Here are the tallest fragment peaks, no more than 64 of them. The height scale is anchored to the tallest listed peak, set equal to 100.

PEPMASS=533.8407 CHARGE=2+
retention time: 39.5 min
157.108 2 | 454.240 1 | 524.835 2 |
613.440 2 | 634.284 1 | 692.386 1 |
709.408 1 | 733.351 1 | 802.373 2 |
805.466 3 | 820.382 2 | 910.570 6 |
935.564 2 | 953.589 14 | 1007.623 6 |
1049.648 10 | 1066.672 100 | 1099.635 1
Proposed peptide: RPAEVRLLI
Est. probability: 0.90
Chemical formula: C48H87N15O12
Matched intensity: 74%
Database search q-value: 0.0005
Organism: Homo sapiens
Annotated peaks:
m/z 613.440: y5
m/z 910.570: y8
m/z 454.240: b4
m/z 709.408: b6
m/z 692.386: b6-NH3
m/z 805.466: b7-NH3
m/z 524.835: precursor-H2O(2+)
m/z 1066.672: precursor

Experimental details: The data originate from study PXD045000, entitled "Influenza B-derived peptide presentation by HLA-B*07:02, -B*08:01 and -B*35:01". Sampled organism(s): Homo sapiens. The study identifies influenza B virus peptides presented by HLA-B*07:02, -B*08:01 and -B*35:01, using C1R B-lymphoblastoid cells transfected with each allele, infected with influenza B or left uninfected, and profiling HLA class I immunopeptidomes. This deposit holds the uninfected C1R.B*07:02 and C1R.B*35:01 samples, each split into 9 peptide fraction pools. Sample details: strain: C1R.B*07:02; material: B-lymphoblastoid cells; genotype: transfected with HLA-B*07:02; treatment: uninfected; extract: HLA class I peptides immunopurified with W6/32 antibody; fraction: pool 5. Which protease was used? None; the peptides were measured undigested. Analysis was carried out on Q Exactive.